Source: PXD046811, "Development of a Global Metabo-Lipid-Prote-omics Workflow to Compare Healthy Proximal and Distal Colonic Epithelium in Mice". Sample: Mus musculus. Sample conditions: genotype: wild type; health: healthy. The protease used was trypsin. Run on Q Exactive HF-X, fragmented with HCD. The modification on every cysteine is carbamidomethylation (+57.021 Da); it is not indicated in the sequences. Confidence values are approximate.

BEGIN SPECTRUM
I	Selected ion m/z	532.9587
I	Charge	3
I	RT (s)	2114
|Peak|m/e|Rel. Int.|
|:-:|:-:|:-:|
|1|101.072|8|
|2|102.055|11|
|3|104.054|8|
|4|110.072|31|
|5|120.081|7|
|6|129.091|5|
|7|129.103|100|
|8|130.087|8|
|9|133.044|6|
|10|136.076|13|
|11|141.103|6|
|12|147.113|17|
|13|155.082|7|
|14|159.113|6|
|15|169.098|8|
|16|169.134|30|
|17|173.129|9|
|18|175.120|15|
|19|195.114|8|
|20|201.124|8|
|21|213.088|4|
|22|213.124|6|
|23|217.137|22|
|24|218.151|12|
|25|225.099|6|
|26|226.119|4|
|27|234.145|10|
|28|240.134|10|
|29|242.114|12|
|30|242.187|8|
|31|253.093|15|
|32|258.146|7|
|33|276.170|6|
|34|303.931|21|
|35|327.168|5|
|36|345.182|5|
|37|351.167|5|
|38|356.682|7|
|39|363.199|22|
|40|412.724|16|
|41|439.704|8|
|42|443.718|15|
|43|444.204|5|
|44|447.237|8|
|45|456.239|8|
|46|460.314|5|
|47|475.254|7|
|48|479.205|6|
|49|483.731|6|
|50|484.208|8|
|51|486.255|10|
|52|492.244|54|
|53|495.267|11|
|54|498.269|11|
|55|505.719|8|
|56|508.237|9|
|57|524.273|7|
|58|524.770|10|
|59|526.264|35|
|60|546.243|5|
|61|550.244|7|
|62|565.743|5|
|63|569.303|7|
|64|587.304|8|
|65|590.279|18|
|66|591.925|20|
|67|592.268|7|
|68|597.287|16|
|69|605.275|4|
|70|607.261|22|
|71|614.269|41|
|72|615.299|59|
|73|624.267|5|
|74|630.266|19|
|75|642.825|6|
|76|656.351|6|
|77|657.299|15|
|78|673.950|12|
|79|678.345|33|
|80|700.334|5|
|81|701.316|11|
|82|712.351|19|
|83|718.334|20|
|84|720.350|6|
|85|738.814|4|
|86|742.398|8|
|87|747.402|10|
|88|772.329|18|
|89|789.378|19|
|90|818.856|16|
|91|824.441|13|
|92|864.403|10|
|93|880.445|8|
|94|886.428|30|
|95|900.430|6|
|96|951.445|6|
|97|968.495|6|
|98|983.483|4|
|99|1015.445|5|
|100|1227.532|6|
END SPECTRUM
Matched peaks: 147.11 y1 +K, 234.15 y2 +S, 460.31 y4 +LL, 642.83 y11²⁺, 678.35 y12²⁺ +A, 742.40 y13²⁺ +K, 495.27 y13³⁺, 242.19 b2 +LK, 129.10 y1-H2O, 130.09 y1-NH3, 569.30 y10-H2O²⁺, 213.12 b4-NH3²⁺, 102.06 E immonium, 110.07 H immonium
Putative peptide: LKAEEEKGHDLLSK
Match probability: 90%
Modified residues: none
Intensity explained: 20%
Backbone bonds with an ion: 6 of 13
From protein: Filamin A-interacting protein 1-like (Filip1l, Q6P6L0)
Location: 569-582
Observed mass: 1595.854 Da
Order not shown by the fragments: E4-D10
Probably mixed in: KEDLEPPAQDQEAK (3+, m/z 533.26): 218.15 y2, 258.15 b2, 475.25 y4, 486.26 b4, 590.28 y5, 615.30 b5, 712.35 b6, 718.33 y6, 789.38 y7, 880.45 b8, 886.43 y8, 983.48 y9